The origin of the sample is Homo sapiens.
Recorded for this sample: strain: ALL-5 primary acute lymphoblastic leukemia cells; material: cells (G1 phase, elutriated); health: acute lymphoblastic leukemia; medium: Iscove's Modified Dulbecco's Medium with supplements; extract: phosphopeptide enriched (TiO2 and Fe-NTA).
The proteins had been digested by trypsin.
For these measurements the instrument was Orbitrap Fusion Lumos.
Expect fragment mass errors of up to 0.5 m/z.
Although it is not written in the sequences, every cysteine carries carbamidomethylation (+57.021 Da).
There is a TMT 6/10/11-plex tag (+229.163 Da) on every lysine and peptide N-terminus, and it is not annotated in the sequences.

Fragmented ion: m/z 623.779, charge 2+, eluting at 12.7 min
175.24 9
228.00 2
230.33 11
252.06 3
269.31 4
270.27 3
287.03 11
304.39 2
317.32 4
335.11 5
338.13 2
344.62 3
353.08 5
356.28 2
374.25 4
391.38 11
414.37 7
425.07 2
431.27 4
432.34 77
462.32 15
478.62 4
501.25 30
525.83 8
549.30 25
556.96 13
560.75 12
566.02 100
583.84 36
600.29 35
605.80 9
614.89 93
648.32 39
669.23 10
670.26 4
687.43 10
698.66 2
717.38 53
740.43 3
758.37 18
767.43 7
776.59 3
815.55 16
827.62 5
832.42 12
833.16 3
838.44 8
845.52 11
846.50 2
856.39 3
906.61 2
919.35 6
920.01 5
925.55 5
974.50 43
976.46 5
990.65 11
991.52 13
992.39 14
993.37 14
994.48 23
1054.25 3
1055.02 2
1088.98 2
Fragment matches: 175.24 y1 | 304.39 y2 | 391.38 y3 | 462.32 y4 | 549.30 y5 | 648.32 y6 | 815.55 y7 | 317.32 b1 | 432.34 b2 | 856.39 b6 | 374.25 y3-NH3 | 717.38 y7-H3PO4 | 832.42 y8-H3PO4 | 414.37 b2-H2O | 501.25 b3-H3PO4 | 600.29 b4-H3PO4 | 687.43 b5-H3PO4 | 767.43 b5-H2O | 758.37 b6-H3PO4 | 838.44 b6-H2O | 845.52 b7-H3PO4 | 925.55 b7-H2O | 974.50 b8-H3PO4 | 614.89 precursor-H2O(2+) | 846.50 b7-H3PO4 M+1
Peptide: SDS(ph)VSASER - 99%
Modified residues: phosphorylation on S3
Matched intensity: 59%
Bond coverage: 8 of 8
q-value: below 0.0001
Protein: 17S U2 SnRNP complex component HTATSF1 (HTATSF1, O43719)
Location: 385-393
Taxon: Homo sapiens